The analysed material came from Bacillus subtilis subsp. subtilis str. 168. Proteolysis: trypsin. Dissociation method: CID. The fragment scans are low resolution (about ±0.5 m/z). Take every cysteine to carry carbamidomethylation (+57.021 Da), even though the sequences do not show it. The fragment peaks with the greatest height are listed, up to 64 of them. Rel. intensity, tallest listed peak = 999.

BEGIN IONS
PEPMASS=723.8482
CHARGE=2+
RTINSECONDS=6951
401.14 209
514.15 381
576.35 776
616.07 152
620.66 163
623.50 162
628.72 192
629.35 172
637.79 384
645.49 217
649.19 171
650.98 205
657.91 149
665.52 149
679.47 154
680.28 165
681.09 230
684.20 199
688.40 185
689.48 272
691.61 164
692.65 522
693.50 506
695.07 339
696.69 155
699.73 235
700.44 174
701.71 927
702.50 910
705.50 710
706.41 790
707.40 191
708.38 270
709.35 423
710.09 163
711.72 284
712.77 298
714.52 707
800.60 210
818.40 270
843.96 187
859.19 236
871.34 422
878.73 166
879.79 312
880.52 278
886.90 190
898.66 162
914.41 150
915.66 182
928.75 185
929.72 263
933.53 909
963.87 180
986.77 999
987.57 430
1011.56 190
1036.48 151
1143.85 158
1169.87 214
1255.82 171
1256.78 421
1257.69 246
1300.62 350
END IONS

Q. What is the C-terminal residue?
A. The residue is lysine (K).

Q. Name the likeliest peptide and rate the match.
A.
#1 (+43.01)-ENNIDEIGQLMK 0.90

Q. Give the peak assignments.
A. y8 at 933.53 | y5 at 576.35 | p-H2O++ at 714.52 | b7 at 871.34 | y11++ at 637.79 | b4 at 514.15 | b11 at 1300.62 | y6 at 689.48 | y7 at 818.40 | b3 at 401.14 | b5 at 629.35